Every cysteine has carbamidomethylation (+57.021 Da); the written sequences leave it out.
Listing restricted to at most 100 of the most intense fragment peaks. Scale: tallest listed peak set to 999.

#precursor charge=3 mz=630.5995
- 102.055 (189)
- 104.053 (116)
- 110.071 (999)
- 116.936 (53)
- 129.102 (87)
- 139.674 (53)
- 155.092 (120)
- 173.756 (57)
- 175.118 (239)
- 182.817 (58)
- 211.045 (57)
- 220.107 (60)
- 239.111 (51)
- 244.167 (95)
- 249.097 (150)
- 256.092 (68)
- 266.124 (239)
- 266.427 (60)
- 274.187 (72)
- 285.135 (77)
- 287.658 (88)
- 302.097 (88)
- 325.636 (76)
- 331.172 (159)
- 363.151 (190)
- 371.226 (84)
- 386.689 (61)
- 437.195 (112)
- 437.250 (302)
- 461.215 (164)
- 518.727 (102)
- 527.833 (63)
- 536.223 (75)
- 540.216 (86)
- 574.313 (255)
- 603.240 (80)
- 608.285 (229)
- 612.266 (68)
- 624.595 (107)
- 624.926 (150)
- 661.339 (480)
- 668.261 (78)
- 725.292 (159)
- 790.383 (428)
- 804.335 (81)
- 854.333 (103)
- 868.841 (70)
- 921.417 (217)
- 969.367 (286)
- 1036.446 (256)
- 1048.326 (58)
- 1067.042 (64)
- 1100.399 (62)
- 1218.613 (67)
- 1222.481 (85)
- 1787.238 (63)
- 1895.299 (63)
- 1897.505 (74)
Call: HQNSSNGEDMESHYVR
How sure: almost certain, 99%
Theoretical neutral mass: 1888.7758 Da; Precursor mass error: +0.4 ppm; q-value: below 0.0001; Neutral mass: 1888.777 Da
Peak annotations:
102.06,immonium E
104.05,immonium M
110.07,immonium H
175.12,y1
249.10,b2-NH3
266.12,b2
274.19,y2
287.66,y4(2+)
302.10,internal-GED
325.64,b6-H2O(2+)
331.17,y5(2+)
363.15,b7(2+)
386.69,y6-H2O(2+)
437.25,y3
461.22,y7(2+)
518.73,y8(2+)
536.22,b5-H2O
574.31,y4
603.24,y10-NH3(2+)
624.60,p-H2O(3+)
624.93,p-NH3(3+)
661.34,y5
725.29,b7
790.38,y6
854.33,b8
921.42,y7
969.37,b9
1036.45,y8
1100.40,b10

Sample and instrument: Material from Marchantia polymorpha was analysed. Sample details: run type: fraction series; material: thallus with rhizoids; pooled conditions: Tak-1, Tak-2, Mpfer-1, Mpmri-1; extract: strong cation exchange fractionation; fraction: SCX fraction 8. Cleavage enzyme: trypsin. Instrument: Q Exactive Plus; fragmentation: HCD.